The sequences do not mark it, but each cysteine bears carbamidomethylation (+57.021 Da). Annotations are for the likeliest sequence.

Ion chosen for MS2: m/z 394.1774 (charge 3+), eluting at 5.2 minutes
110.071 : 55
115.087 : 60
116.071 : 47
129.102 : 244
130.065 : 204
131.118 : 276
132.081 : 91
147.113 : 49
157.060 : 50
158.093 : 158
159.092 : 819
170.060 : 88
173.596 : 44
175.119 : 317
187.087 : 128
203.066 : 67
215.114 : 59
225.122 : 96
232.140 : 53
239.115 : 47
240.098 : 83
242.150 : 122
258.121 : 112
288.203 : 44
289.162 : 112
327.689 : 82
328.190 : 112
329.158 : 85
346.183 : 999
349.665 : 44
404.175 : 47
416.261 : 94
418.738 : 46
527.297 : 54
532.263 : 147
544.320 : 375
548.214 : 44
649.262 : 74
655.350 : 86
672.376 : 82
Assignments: 158.093: y1-17; 159.092: immonium W; 173.596: y4^2; 175.119: y1; 203.066: b2; 215.114: y2-17; 232.140: y2; 258.121: y5-17^2; 289.162: y3; 329.158: y4-17; 346.183: y4; 532.263: y5; 548.214: b5; 649.262: b6
Leading candidate: SDKGCTWGGGR (0.99)
Mods: only the fixed ones; Elemental formula: C47H73N17O17S; Mass error: +1.1 ppm; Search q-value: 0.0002; Measured neutral mass: 1179.510 Da

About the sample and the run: Origin (species): Salmo salar. Recorded for this sample: material: blood serum. The protease here was trypsin. Instrument: Q Exactive, HCD.